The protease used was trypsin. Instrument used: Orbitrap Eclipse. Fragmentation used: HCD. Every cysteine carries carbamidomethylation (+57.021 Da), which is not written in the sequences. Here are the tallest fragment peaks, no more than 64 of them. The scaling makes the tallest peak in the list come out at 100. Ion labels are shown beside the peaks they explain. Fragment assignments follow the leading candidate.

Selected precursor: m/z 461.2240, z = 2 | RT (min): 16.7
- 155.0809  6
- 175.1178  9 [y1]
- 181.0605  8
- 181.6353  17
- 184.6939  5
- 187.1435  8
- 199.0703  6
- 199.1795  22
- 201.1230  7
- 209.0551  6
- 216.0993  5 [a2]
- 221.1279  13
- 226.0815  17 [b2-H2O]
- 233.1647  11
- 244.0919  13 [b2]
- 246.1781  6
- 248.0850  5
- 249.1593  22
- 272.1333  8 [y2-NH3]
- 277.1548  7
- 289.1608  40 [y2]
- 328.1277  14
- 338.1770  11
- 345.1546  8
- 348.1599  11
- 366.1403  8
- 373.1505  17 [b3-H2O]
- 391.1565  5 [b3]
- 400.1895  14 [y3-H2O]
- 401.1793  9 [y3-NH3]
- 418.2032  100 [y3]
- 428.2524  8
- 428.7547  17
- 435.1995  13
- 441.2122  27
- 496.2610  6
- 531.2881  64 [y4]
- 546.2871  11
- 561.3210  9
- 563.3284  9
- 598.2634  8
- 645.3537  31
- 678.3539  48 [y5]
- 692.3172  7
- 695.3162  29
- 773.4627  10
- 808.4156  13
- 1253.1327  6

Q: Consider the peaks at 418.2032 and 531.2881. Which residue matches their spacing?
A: The step is 113.0849; leucine or isoleucine (L/I) has residue mass 113.0841 and matches it.

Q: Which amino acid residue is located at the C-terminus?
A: R = arginine.

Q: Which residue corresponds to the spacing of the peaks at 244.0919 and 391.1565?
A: The spacing comes out at 147.0646. That corresponds to phenylalanine (F), residue mass 147.0684.

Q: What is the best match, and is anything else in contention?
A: ENFIENR
Match probability: 0.99
Close rivals: none

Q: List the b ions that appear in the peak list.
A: b2 and b3.

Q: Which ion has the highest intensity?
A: The identity of the m/z 418.2032 peak is y3: the last 3 residues (ENR), charge 1+.

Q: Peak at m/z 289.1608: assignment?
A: For m/z 289.1608, the assignment is y2: the last 2 residues (NR), charge 1+.

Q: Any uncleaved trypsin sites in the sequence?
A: None present.